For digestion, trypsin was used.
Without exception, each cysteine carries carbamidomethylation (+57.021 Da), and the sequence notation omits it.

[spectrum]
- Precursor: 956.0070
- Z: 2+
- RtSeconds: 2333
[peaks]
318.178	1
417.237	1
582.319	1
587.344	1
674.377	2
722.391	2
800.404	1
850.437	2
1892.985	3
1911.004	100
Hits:
- VIVCHLGNGSSISAVVNGK [very likely]
Chemical formula: C81H139N25O26S | Monoisotopic mass: 1910.0044 Da | Precursor error: -2.6 ppm | Intensity explained: 95% | Cleavages seen: 6 of 18 | Neutral mass: 1909.999 Da | Residues the ladder does not order: V1-V3, C4-L6, G7-I12, A14-V15, N17-K19
Peak assignments: y3+ at 318.178 | y4+ at 417.237 | y6+ at 587.344 | y7+ at 674.377 | b6+ at 722.391 | y16++ at 800.404 | prec+ at 1911.004